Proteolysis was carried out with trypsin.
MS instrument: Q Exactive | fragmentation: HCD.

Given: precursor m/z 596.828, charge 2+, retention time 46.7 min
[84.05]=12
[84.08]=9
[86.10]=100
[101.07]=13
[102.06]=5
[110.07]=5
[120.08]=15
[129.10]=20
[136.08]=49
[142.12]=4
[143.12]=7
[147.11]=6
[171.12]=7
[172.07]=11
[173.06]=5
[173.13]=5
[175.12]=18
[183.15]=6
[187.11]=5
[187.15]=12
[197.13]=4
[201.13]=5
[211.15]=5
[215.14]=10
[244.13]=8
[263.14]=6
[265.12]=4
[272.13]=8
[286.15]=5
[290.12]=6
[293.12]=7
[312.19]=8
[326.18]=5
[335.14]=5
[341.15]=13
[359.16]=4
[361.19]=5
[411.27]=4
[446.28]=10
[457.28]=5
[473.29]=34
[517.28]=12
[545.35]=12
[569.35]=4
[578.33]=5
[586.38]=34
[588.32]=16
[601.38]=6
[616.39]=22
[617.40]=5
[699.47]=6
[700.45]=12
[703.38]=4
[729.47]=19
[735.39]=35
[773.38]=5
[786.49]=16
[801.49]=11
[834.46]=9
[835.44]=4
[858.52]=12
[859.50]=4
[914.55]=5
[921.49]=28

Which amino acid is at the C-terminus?
Arginine, written R.

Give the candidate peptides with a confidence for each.
GNYELAVALSR
Conf.: firm, 99%

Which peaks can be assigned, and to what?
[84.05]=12 E-H2O immonium
[84.08]=9 ?
[86.10]=100 L/I immonium
[101.07]=13 ?
[102.06]=5 E immonium
[110.07]=5 ?
[120.08]=15 ?
[129.10]=20 ?
[136.08]=49 Y immonium
[142.12]=4 ?
[143.12]=7 ?
[147.11]=6 ?
[171.12]=7 ?
[172.07]=11 b(2)
[173.06]=5 ?
[173.13]=5 ?
[175.12]=18 y(1)
[183.15]=6 ?
[187.11]=5 ?
[187.15]=12 ?
[197.13]=4 ?
[201.13]=5 ?
[211.15]=5 ?
[215.14]=10 ?
[244.13]=8 ?
[263.14]=6 ?
[265.12]=4 ?
[272.13]=8 ?
[286.15]=5 ?
[290.12]=6 ?
[293.12]=7 ?
[312.19]=8 ?
[326.18]=5 ?
[335.14]=5 b(3)
[341.15]=13 ?
[359.16]=4 ?
[361.19]=5 ?
[411.27]=4 ?
[446.28]=10 y(4)
[457.28]=5 ?
[473.29]=34 ?
[517.28]=12 ?
[545.35]=12 y(5)
[569.35]=4 ?
[578.33]=5 ?
[586.38]=34 ?
[588.32]=16 p-NH3^2
[601.38]=6 ?
[616.39]=22 y(6)
[617.40]=5 ?
[699.47]=6 ?
[700.45]=12 ?
[703.38]=4 ?
[729.47]=19 y(7)
[735.39]=35 ?
[773.38]=5 ?
[786.49]=16 ?
[801.49]=11 ?
[834.46]=9 ?
[835.44]=4 ?
[858.52]=12 y(8)
[859.50]=4 ?
[914.55]=5 ?
[921.49]=28 ?